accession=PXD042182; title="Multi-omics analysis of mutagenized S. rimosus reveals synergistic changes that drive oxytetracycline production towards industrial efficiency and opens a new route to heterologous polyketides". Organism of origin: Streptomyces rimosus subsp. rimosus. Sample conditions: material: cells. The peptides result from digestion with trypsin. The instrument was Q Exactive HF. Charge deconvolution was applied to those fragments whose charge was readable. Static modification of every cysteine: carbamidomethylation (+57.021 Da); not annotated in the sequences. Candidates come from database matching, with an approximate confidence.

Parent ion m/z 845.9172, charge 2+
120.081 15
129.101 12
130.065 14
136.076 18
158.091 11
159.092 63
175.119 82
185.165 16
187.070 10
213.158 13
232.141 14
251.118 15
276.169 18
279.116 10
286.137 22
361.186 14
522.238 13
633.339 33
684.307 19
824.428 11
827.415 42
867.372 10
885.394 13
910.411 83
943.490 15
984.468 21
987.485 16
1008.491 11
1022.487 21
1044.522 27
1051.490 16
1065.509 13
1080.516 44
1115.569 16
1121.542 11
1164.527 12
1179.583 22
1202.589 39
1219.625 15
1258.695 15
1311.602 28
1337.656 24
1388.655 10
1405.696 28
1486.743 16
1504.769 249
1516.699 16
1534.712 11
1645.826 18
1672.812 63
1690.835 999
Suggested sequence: ADVWSATSWNELRR
Match confidence: highly likely
PTMs: none
Molecular formula: C74H111N23O23
Calculated mass: 1689.8223 Da
Bond coverage: 4 of 13
Neutral mass: 1689.820 Da
Order not fixed by the main ion series: A1-D2, S5-R13
Assignments: 175.119 [y1+]; 1219.625 [y10+]; 1405.696 [y11+]; 1504.769 [y12+]; 187.070 [b2+]; 286.137 [b3+]; 1516.699 [b13+]; 158.091 [y1-NH3+]; 943.490 [y7-NH3+]; 1044.522 [y8-NH3+]; 1115.569 [y9-NH3+]; 1202.589 [y10-NH3+]; 1388.655 [y11-NH3+]; 1486.743 [y12-H2O+]; 1690.835 [parent+]; 159.092 [W immonium]